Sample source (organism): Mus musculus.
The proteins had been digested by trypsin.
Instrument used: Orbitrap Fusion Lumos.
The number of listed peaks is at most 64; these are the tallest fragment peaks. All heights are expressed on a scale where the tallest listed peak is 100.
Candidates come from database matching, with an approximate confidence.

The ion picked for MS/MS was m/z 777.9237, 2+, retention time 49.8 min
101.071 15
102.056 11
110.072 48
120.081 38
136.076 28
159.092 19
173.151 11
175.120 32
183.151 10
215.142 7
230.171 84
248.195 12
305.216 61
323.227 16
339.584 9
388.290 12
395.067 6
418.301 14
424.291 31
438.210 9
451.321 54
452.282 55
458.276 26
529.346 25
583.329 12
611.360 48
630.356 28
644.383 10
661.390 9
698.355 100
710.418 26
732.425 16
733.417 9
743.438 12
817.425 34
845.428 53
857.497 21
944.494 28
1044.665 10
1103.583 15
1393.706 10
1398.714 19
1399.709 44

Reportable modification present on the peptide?
Yes. To report: a TMTpro tag on the N-terminus, carbamidomethylation on C6 and a TMTpro tag on K7.

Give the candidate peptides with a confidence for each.
(+304.21)-FMDFVC(+57.02)K(+304.21) [99%]

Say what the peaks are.
| m/z | ion |
|---|---|
| 451.321 | y1 +K(+304.21) |
| 611.360 | y2 +C(+57.02) |
| 710.418 | y3 +V |
| 857.497 | y4 +F |
| 1103.583 | y6 +MD |
| 452.282 | b1 +(+304.21)-F |
| 583.329 | b2 +M |
| 698.355 | b3 +D |
| 845.428 | b4 +F |
| 944.494 | b5 +V |
| 424.291 | a1 |
| 817.425 | a4 |
| 120.081 | imm F |
| 305.216 | intact tag |

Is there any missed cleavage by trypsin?
Zero.

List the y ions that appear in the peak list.
y1, y2, y3, y4 and y6.

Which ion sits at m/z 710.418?
What appears at m/z 710.418 is y3, namely the last 3 residues (VCK), charge 1+.